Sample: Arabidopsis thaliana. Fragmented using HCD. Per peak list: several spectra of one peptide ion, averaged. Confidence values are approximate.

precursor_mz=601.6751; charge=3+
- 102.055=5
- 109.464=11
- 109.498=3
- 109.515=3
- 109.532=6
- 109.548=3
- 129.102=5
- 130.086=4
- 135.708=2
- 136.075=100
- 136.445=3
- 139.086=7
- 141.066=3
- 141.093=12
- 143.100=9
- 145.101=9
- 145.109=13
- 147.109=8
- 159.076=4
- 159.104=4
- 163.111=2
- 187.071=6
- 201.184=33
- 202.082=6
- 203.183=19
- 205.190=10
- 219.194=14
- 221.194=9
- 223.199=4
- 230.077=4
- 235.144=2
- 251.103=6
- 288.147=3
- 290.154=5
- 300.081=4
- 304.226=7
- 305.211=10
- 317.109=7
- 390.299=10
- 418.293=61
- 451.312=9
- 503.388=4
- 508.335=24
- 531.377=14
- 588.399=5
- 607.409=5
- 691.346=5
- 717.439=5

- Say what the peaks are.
  451.312: y1 +K(itraq8), 508.335: y2 +G, 607.409: y3 +V, 418.293: b1 +(itraq8)-L, 531.377: b2 +I, 588.399: b3 +G, 717.439: b4 +E, 390.299: a1, 159.076: int. GE-28, 187.071: int. GE, 202.082: int. SN, 230.077: int. ND, 317.109: int. SND, 102.055: Imm-E, 136.075: Imm-Y, 305.211: intact tag

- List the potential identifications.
  (itraq8)-LIGESNDYVGK(itraq8)
Confidence: confident

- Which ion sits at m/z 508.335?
  The signal at m/z 508.335 is annotated y2: the last 2 residues (GK), charge 1+.